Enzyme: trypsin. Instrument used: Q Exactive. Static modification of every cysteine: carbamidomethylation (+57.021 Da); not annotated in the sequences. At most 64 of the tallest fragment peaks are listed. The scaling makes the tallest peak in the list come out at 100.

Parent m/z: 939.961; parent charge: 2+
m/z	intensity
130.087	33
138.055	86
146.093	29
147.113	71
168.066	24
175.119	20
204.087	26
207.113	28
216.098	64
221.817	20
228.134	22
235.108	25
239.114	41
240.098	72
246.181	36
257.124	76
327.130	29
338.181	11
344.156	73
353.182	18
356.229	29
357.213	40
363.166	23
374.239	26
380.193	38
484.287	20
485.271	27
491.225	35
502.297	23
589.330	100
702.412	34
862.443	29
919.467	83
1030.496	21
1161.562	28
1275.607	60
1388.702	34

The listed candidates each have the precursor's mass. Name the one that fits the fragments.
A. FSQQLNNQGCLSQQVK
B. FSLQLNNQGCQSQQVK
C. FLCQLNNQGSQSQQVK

Option A.

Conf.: high
Peak labels: [(147.113, "y1"), (246.181, "y2"), (374.239, "y3"), (502.297, "y4"), (589.330, "y5"), (702.412, "y6"), (862.443, "y7"), (919.467, "y8"), (1161.562, "y10"), (1275.607, "y11"), (1388.702, "y12"), (235.108, "b2"), (363.166, "b3"), (491.225, "b4"), (130.087, "y1-NH3"), (356.229, "y3-H2O"), (357.213, "y3-NH3"), (484.287, "y4-H2O"), (485.271, "y4-NH3"), (1030.496, "y9-NH3"), (207.113, "a2"), (216.098, "int(SQ)"), (228.134, "int(LN)"), (257.124, "int(QQ)"), (344.156, "int(SQQ)")]